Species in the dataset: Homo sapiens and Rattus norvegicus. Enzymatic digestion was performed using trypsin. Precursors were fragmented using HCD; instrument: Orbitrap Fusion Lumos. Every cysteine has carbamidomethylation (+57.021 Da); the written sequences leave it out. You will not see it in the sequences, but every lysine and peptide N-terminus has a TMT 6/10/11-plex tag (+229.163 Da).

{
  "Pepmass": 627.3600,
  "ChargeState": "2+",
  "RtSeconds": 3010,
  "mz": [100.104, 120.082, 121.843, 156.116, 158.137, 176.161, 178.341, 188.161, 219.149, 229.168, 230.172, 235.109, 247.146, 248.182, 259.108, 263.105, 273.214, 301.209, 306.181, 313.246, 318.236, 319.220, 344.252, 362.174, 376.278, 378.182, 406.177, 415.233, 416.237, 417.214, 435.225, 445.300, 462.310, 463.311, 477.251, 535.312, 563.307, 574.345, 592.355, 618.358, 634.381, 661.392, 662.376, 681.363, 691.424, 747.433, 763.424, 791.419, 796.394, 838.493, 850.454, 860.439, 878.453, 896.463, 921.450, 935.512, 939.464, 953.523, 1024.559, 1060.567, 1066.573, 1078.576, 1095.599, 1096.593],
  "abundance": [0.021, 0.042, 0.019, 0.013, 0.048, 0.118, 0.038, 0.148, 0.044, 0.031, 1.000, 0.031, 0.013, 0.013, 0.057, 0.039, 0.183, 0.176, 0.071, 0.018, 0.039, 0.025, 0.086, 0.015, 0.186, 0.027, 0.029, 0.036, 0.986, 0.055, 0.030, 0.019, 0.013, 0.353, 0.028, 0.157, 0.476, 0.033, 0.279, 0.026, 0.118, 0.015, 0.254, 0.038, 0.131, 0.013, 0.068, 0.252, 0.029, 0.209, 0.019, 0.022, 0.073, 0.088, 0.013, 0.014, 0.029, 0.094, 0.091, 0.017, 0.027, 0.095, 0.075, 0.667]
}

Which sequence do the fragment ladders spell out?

Taking the precursor at m/z 627.3600 with its charge of 2+, we get a neutral mass of 1252.705 Da.

y fragments, read from the C-terminus, starting with one water and one proton (19.018):
y1 376.278: +357.260 = K(+229.16)
y2 463.311: +87.033 = S
y3 592.355: +129.044 = E
y4 691.424: +99.069 = V
y5 838.493: +147.069 = F
y6 953.523: +115.030 = D
End of the y ladder to MH+: 300.19 = A with the terminal +229.16

b series (read from the N-terminus; start 1.007, a proton):
b1 301.209: +300.202 = A with the terminal +229.16
b2 416.237: +115.028 = D
b3 563.307: +147.070 = F
b4 662.376: +99.069 = V
b5 791.419: +129.043 = E
b6 878.453: +87.034 = S
What remains between the final b ion and the whole peptide (MH+, less water)? 357.25 = K(+229.16)

ADFVESK is the matched peptide, and its calculated mass is 1252.707 Da.

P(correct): 99%
Marked peaks: Imm-F = 120.082 | internal FV-CO = 219.149 | cleaved tag = 230.172 | internal DF-CO = 235.109 | internal FV = 247.146 | internal DF = 263.105 | a_1 = 273.214 | b_1 = 301.209 | internal DFV = 362.174 | y_1 = 376.278 | b_2 = 416.237 | y_2-H2O = 445.300 | y_2 = 463.311 | a_3 = 535.312 | b_3 = 563.307 | y_3-H2O = 574.345 | y_3 = 592.355 | precursor-H2O 2+ = 618.358 | a_4 = 634.381 | b_4 = 662.376 | y_4 = 691.424 | a_5 = 763.424 | b_5 = 791.419 | y_5 = 838.493 | a_6 = 850.454 | b_6-H2O = 860.439 | b_6 = 878.453 | y_6-H2O = 935.512 | y_6 = 953.523